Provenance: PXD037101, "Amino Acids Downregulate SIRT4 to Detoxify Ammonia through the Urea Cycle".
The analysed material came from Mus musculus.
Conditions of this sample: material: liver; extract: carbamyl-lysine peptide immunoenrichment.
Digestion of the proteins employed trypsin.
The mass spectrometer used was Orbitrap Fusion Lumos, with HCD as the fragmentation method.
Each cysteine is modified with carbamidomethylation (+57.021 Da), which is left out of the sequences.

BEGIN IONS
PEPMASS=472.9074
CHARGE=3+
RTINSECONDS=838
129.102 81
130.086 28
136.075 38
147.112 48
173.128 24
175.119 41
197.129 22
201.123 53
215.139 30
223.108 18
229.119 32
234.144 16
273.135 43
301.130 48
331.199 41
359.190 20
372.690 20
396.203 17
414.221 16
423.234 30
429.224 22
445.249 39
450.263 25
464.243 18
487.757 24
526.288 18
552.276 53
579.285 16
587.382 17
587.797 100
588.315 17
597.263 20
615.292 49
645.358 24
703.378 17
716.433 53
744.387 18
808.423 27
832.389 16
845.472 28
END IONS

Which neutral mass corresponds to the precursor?
First m/z − 1.00728, then × 3: 1415.700 Da.

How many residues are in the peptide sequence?
The peptide is 12 residues long.

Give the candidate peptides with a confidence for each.
ELAEEKREGAER (firm)

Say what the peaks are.
175.12 [y1], 215.14 [a2], 359.19 [y6 2+], 414.22 [y7-H2O 2+], 423.23 [y7 2+], 487.76 [y8 2+], 552.28 [y9 2+], 579.29 [y10-NH3 2+], 587.80 [y10 2+], 845.47 [y7]

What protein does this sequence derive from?
Ferritin light chain 1 (Ftl1, P29391), residues 54 to 65; the same sequence is also encoded elsewhere (other genes: 6).

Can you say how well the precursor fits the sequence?
The theoretical value, m/z 472.9074, yields a relative error of -0.1 ppm.

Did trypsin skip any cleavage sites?
2, namely after K6 and R7.